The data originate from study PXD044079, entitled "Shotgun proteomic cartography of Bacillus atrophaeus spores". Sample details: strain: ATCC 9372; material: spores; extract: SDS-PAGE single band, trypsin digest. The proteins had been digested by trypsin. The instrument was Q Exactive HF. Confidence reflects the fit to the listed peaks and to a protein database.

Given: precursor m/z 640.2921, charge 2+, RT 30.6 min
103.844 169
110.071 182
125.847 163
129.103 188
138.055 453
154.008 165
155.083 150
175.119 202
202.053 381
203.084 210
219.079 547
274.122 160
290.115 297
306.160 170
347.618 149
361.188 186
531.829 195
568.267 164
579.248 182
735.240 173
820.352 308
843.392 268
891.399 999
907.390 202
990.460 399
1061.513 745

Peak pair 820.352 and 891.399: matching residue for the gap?
Here the gap is 71.047, a match for alanine (A) with its residue mass of 71.037.

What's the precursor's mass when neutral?
1278.570 Da; that is (m/z − 1.00728) times 2.

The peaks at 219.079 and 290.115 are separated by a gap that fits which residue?
It works out to 71.036, which fits alanine (A) (residue mass 71.037).

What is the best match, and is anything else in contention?
AM[+15.9949]AVAQEQEMR
Confidence in the match: 99%
Close rivals: none

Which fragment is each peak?
y(1) (175.119); y(2) (306.160); y(6) (820.352); y(7) (891.399); y(8) (990.460); y(9) (1061.513); b(2) (219.079); b(3) (290.115); b(2)-CH4SO (155.083)

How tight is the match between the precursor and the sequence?
Taking 640.2921 as the calculated m/z, the error equals 0.0 ppm.